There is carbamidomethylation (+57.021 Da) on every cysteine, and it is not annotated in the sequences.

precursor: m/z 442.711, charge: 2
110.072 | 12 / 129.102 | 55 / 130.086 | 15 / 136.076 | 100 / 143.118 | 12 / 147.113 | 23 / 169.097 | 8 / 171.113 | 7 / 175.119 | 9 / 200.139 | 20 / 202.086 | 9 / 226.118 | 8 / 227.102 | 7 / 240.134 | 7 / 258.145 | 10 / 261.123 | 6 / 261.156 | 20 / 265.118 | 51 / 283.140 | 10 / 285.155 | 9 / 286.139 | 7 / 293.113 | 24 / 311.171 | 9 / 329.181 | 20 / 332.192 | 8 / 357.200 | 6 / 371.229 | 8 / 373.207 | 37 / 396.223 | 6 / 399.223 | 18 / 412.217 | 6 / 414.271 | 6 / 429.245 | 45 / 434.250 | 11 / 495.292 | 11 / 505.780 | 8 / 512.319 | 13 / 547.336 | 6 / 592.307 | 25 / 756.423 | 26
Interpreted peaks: 147.113 is y1; 261.156 is y2; 332.192 is y3; 429.245 is y4; 592.307 is y5; 293.113 is b2; 129.102 is y1-H2O; 130.086 is y1-NH3; 412.217 is y4-NH3; 265.118 is a2; 169.097 is int. PA; 261.123 is int. YP; 283.140 is int. PAN; 136.076 is imm. Y
Call: YEYPANK
Confidence in the match: 98%
Mods: none | Elemental formula: C41H57N9O13 | Calculated mass: 883.4076 Da | Matched intensity: 57% | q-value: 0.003 | Precursor neutral mass: 883.407 Da

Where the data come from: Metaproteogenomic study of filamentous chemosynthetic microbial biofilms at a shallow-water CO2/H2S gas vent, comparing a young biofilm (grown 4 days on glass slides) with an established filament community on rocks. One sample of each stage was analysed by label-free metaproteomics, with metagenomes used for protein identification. Proteins extracted in Laemmli buffer with DTT, sonication, 95 °C, then urea; SDS-PAGE in-gel tryptic digest; label-free nanoLC-MS/MS on C18 with Q Exactive HF, data-dependent top-20 HCD; X!Tandem search against metagenomes. Sample conditions: organism: microbial mat metagenome (Epsilon- and Gammaproteobacteria); material: filamentous microbial biofilm; setting: shallow-water marine gas vent, about 3 m depth; extract: total protein, Laemmli buffer and urea, in-gel trypsin digest; method: label-free nanoLC-MS/MS, C18, Q Exactive HF, data-dependent acquisition. Digestion protease: trypsin.